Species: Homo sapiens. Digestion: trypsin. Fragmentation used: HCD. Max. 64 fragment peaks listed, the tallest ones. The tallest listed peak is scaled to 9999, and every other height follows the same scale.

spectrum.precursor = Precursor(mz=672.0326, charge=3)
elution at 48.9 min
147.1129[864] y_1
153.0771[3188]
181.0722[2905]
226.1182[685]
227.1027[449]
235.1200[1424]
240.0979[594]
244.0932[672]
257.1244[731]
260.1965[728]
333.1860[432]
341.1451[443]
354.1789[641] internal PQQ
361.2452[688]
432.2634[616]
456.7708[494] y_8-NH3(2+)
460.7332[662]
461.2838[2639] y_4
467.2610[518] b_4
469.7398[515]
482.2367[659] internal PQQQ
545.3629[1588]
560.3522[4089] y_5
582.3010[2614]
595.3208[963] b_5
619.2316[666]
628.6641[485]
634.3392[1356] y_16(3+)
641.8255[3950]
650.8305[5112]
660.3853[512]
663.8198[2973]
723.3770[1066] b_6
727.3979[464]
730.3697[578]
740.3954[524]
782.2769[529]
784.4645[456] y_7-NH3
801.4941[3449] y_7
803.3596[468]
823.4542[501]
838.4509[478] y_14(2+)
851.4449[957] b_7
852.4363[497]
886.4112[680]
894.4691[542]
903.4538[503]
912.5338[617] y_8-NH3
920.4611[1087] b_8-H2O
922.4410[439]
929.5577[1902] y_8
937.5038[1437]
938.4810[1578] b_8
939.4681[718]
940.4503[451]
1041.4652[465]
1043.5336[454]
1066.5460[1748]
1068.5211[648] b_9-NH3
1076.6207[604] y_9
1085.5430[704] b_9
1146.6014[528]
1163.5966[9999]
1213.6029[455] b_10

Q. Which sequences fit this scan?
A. LPQQQQQSFQQLVSARK
Estimated confidence: firm